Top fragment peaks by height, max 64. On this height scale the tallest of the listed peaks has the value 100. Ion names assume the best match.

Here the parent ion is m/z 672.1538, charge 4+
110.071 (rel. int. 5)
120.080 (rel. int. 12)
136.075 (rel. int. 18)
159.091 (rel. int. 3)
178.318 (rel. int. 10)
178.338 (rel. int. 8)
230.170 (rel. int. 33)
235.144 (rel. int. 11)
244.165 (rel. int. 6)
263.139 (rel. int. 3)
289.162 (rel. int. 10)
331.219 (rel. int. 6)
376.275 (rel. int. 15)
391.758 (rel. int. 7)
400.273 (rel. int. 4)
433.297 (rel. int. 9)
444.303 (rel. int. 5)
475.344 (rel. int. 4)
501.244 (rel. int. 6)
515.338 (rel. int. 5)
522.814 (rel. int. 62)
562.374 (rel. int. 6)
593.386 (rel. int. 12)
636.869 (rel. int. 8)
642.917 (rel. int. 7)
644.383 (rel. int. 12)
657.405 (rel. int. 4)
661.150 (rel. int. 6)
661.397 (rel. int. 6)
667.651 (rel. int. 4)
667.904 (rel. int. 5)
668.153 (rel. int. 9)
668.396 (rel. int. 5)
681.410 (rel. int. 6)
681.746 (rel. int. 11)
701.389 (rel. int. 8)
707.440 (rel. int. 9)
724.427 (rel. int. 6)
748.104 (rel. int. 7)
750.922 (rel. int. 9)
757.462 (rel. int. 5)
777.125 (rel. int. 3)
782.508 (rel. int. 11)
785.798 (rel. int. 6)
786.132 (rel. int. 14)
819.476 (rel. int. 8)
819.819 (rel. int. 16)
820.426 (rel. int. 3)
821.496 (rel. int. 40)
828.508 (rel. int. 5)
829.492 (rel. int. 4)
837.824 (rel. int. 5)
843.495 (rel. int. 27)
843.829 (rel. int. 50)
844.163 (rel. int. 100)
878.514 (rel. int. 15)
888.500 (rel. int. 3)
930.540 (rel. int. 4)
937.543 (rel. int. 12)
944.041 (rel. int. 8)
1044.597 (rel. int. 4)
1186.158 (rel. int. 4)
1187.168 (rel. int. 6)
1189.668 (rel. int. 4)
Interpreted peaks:
376.275 y(1) +K[TMT6plex]
433.297 y(2) +G
400.273 y(5)++ +PLR
522.814 y(7)++ +NM
636.869 y(9)++ +LD
701.389 y(10)++ +E
750.922 y(11)++ +V
681.410 y(14)+++ +IAK[TMT6plex]
724.427 y(15)+++ +E
748.104 y(16)+++ +A
785.798 y(17)+++ +L
331.219 b(1) +[TMT6plex]-T
444.303 b(2) +L
515.338 b(3) +A
644.383 b(4) +E
757.462 b(5) +I
828.508 b(6) +A
593.386 b(7)++ +K[TMT6plex]
642.917 b(8)++ +V
707.440 b(9)++ +E
821.496 b(11)++ +LD
878.514 b(12)++ +N
944.041 b(13)++ +M
782.508 y(5)-NH3
391.758 y(5)-NH3++
667.651 precursor-H2O++++
667.904 precursor-NH3++++
230.170 tag ion
668.153 precursor-NH3++++ 13C
681.746 y(14)+++ 13C
786.132 y(17)+++ 13C
Best hit: [TMT6plex]-TLAEIAK[TMT6plex]VELDNMPLRGK[TMT6plex] (confidence 0.99)
Modified residues: a TMT 6/10/11-plex tag on the N-terminus, a TMT 6/10/11-plex tag on K7 and a TMT 6/10/11-plex tag on K18
Chemical formula: C111[13C]12H212N27[15N]3O33S
Calculated mass: 2684.5867 Da
Mass error: -0.2 ppm
Bond coverage: 14 of 17
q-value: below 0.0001
Source protein: Non-POU domain-containing octamer-binding protein (NONO, Q15233)
Position in protein: 120-137
Taxon: Homo sapiens
Measured neutral mass: 2684.586 Da

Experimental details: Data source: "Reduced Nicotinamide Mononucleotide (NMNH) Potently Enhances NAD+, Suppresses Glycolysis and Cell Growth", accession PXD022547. This one is from Homo sapiens. The sample: material: cultured cells. The digesting enzyme was trypsin. Instrument and fragmentation method: Orbitrap Fusion Lumos, HCD.